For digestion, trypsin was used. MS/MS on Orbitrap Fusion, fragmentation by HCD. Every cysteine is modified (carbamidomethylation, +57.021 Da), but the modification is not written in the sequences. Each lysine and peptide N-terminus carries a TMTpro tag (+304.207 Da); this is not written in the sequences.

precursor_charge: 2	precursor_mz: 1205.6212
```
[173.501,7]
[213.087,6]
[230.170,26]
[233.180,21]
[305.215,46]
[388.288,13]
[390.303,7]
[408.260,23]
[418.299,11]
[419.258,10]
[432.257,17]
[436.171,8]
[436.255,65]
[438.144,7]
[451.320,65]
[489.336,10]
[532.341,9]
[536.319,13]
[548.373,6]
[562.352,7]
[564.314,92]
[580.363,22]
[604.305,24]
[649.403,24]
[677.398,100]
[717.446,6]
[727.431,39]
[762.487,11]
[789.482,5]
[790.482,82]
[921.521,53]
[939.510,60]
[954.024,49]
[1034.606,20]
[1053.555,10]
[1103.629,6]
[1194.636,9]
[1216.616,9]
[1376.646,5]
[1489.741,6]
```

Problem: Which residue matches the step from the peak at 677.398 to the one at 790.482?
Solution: Taking the difference yields 113.084, in agreement with leucine or isoleucine (L/I), residue mass 113.084.

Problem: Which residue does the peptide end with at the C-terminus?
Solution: Lysine (K)

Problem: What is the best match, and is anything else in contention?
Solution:
* MQLIMLCYNPDFEK, 0.99

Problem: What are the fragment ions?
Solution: PD internal 213.087; whole tag 305.215; a1 408.260; b1 436.255; CYN internal 438.144; y1 451.320; a2 536.319; y2-H2O 562.352; b2 564.314; y2 580.363; a3 649.403; b3 677.398; y3 727.431; a4 762.487; b4 790.482; b5 921.521; y5 939.510; b6 1034.606; y6 1053.555; b7 1194.636; y7 1216.616; y8 1376.646; y9 1489.741

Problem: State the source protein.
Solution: Glutathione S-transferase Mu 1 (Gstm1, P04905), residues 109 to 122; number of other genes with the same peptide: 3.

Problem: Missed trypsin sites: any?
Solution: None were missed.

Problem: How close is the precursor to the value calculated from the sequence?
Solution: The error is -4.7 ppm relative to the theoretical m/z of 1205.6269.

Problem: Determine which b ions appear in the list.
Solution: b1, b2, b3, b4, b5, b6 and b7.